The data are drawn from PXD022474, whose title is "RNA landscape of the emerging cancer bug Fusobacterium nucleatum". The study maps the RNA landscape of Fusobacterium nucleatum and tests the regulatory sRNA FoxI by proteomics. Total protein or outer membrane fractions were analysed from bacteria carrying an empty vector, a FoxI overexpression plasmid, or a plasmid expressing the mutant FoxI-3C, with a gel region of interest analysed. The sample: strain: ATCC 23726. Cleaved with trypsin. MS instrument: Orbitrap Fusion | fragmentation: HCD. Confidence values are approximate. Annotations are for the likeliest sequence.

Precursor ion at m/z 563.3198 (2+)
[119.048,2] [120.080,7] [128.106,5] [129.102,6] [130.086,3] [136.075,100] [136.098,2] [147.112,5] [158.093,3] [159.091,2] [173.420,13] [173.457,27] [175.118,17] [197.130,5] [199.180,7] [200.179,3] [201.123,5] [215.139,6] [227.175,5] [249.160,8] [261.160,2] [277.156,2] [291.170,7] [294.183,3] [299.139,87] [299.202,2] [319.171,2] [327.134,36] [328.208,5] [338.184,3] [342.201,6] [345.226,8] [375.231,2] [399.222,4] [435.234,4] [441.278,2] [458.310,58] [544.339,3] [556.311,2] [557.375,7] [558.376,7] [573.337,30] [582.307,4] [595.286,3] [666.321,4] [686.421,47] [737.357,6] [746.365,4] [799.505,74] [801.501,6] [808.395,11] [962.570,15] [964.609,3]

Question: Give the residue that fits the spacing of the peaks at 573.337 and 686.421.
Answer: Delta = 113.084; match: leucine or isoleucine (L/I) (residue mass 113.084).

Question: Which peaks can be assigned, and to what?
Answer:
| m/z | ion |
|---|---|
| 175.12 | y_1 +R |
| 345.23 | y_3 +GL |
| 458.31 | y_4 +I |
| 573.34 | y_5 +D |
| 686.42 | y_6 +I |
| 799.51 | y_7 +I |
| 962.57 | y_8 +Y |
| 327.13 | b_2 +YY |
| 158.09 | y_1-17 |
| 556.31 | y_5-17 |
| 299.14 | a_2 |
| 199.18 | II-28 internal |
| 227.18 | II internal |
| 249.16 | YI-28 internal |
| 277.16 | YI internal |
| 342.20 | IID internal |
| 399.22 | IDIG internal |
| 136.08 | immonium Y |

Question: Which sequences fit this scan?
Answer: YYIIDIGLR
ID confidence: 0.99
Also possible: none

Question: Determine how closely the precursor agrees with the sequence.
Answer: A theoretical m/z of 563.3188 puts the error at +1.8 ppm.

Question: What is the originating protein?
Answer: ATPase (HMPREF0397_0315, D5RAT0), residues 318 to 326.

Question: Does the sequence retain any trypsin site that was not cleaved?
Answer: The peptide contains none.